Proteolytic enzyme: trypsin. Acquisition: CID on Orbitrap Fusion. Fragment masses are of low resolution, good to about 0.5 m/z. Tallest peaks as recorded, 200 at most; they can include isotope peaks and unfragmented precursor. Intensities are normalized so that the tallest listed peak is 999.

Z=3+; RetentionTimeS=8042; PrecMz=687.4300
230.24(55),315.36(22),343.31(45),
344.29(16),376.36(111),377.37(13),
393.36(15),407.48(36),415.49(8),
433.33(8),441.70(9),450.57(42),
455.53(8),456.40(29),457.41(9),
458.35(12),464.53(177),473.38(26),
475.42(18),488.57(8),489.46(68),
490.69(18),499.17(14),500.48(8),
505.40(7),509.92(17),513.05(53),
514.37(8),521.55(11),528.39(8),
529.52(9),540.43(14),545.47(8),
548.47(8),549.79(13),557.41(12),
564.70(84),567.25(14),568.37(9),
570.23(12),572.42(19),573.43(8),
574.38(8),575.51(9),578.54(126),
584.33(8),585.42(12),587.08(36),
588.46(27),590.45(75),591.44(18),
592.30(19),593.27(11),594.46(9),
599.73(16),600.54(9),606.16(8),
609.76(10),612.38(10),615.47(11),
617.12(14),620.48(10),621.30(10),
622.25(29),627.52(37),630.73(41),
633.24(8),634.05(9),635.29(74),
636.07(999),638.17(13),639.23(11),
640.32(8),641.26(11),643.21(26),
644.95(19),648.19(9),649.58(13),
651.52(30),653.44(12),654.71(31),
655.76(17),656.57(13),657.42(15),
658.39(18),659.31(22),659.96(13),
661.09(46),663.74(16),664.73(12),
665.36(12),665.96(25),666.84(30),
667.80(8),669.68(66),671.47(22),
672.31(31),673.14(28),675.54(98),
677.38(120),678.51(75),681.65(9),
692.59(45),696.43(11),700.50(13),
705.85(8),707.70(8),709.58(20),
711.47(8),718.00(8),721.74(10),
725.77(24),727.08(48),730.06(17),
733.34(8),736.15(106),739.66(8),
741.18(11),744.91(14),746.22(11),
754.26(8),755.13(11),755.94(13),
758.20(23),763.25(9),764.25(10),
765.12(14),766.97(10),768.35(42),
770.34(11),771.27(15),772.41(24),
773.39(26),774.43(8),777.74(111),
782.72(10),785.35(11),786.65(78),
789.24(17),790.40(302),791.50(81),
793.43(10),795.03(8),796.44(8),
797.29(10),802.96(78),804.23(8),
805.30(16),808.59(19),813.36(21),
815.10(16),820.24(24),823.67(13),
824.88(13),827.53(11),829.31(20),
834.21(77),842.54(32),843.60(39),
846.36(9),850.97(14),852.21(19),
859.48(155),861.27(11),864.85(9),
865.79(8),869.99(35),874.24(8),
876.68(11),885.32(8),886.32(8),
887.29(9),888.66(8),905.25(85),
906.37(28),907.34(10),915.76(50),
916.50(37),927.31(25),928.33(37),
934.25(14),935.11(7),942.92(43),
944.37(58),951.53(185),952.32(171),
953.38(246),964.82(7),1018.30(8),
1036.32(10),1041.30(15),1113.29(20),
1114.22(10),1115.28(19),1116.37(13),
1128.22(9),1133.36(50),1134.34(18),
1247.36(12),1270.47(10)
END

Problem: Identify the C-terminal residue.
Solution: Lysine [K].

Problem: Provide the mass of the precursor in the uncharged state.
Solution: Multiplying (m/z − 1.00728) by 3 gives a neutral mass of 2059.268 Da.

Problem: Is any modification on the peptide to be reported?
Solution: Reportable modification: yes; a TMT 6/10/11-plex tag on the N-terminus, a TMT 6/10/11-plex tag on K3 and a TMT 6/10/11-plex tag on K12.

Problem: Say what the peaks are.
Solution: 636.07 is b7 2+, 790.40 is y5, 464.53 is b4 2+, 859.48 is y11 2+, 578.54 is b6 2+, 677.38 is y4, 777.74 is b10-H2O 2+, 376.36 is y1, 736.15 is b9 2+, 905.25 is y6, 791.50 is y5 iso1, 802.96 is y10 2+, 786.65 is b10 2+, 590.45 is y3, 489.46 is y2, 343.31 is b1, 692.59 is b8 2+, 456.40 is b2, 906.37 is y6 iso1, 591.44 is y3 iso1, 377.37 is y1 iso1, 457.41 is b2 iso1

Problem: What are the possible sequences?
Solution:
1. [TMT6plex]-IIK[TMT6plex]NPMDLSTIK[TMT6plex] 0.99